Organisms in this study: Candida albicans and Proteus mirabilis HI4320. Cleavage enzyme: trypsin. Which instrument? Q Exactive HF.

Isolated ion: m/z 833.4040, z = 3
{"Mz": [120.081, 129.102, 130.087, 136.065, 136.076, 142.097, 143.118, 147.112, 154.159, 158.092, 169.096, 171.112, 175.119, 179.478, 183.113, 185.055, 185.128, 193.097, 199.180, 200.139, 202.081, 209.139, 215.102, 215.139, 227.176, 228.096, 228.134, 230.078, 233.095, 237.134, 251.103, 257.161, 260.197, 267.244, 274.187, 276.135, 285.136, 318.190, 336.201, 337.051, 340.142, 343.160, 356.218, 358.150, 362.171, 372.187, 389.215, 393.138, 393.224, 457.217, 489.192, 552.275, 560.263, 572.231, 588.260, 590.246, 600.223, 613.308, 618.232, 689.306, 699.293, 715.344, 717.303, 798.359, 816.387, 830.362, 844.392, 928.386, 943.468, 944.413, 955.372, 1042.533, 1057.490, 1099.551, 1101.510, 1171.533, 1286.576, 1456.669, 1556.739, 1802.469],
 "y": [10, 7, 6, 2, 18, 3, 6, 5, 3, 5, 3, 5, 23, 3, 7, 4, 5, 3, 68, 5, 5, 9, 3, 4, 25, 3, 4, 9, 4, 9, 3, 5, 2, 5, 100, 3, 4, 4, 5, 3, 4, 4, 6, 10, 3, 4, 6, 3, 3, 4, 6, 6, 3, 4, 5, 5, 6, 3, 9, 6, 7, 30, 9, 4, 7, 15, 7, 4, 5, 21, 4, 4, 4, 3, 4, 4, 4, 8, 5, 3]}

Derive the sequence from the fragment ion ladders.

At charge 3+, a precursor m/z of 833.4040 gives a neutral mass of 2497.190 Da.

y series | from C-terminus | start H2O + H+ (19.018):
y1 175.119: +156.101 = R
y2 274.187: +99.068 = V
y3 389.215: +115.028 = D
y4 552.275: +163.060 = Y
y5 715.344: +163.069 = Y
y6 830.362: +115.018 = D
y7 944.413: +114.051 = N
y8 1057.490: +113.077 = L/I
y9 1171.533: +114.043 = N
y10 1286.576: +115.043 = D
y12 1456.669: +170.093 = tentatively A + V, or G + L/I, order unknown
What remains between the final y ion and the whole peptide (MH+)? 1041.53 = an unassigned stretch

b fragments, read from the N-terminus, starting with one proton (1.007):
b2 227.176: +226.169 = a gap consistent with L/I + L/I
b3 356.218: +129.042 = E
b ion 844.392: +488.174 = an unassigned stretch
b ion 943.468: +99.076 = V
b ion 1042.533: +99.065 = V
b ion 1099.551: +57.018 = G

From b 1099.551, y 1286.576 and the neutral mass: 113.08 = L/I

Partial sequence: (226.169 Da)E(488.174 Da)VVGLDNLNDYYDVR. L is written for L/I.

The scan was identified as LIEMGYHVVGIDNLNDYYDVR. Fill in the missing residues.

LI accounts for the 226.169 gap (calc. 226.168).
MGYH accounts for the 488.174 gap (calc. 488.184).
The whole peptide comes to 2497.195 Da, against 2497.190 measured.

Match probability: 99%
Identified fragments:
- 274.187: y2
- 199.180: a2
- 715.344: y5
- 227.176: b2
- 175.119: y1
- 944.413: y7
- 136.076: Imm-Y
- 830.362: y6
- 358.150: internal-GYH
- 230.078: internal-DN
- 209.139: internal-HV-CO
- 237.134: internal-HV
- 1456.669: y12
- 844.392: b7
- 552.275: y4
- 489.192: internal-MGYH
- 389.215: y3
- 143.118: internal-GI-CO
- 356.218: b3
- 257.161: y2-NH3
- 171.112: internal-GI
- 202.081: internal-DN-CO
- 158.092: y1-NH3
- 943.468: b8
- 200.139: internal-NL-CO
- 336.201: internal-HVV
- 1171.533: y9
- 457.217: internal-GYHV
- 372.187: y3-NH3
- 343.160: internal-IDN
- 228.134: internal-NL
- 1057.490: y8
- 1286.576: y10
- 1042.533: b9
- 215.102: internal-DV
- 393.224: internal-HVVG
- 1099.551: b10
- 393.138: internal-NDY